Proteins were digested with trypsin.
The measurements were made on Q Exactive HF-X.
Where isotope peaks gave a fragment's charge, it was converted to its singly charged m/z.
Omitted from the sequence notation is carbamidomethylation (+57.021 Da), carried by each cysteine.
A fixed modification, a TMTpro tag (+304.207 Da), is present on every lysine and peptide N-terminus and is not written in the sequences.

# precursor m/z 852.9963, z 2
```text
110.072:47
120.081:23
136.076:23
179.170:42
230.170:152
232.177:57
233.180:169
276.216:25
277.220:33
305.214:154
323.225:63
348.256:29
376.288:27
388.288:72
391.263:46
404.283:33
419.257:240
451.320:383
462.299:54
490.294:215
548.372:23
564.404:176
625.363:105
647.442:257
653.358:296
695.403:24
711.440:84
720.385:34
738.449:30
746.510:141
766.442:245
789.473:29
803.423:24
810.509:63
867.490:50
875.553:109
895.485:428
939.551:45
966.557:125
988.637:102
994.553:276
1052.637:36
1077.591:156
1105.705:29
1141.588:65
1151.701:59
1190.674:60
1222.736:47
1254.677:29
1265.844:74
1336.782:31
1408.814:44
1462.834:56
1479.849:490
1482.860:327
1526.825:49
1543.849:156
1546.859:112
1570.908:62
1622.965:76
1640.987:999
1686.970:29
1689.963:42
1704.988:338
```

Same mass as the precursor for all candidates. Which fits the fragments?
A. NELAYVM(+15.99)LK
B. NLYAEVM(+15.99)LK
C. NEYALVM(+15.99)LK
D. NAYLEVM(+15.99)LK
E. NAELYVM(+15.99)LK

Answer: D

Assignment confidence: 0.99
Labelled peaks: {"136.08": "imm. Y", "305.21": "tag ion", "391.26": "a1", "419.26": "b1", "451.32": "y1", "462.30": "a2", "490.29": "b2", "564.40": "y2", "625.36": "a3", "647.44": "y3-64", "653.36": "b3", "711.44": "y3", "738.45": "a4", "746.51": "y4-64", "766.44": "b4", "810.51": "y4", "867.49": "a5", "875.55": "y5-64", "895.49": "b5", "939.55": "y5", "966.56": "a6", "988.64": "y6-64", "994.55": "b6", "1052.64": "y6", "1077.59": "b7-64", "1141.59": "b7", "1151.70": "y7-64", "1190.67": "b8-64", "1222.74": "y8-64", "1254.68": "b8", "1704.99": "precursor"}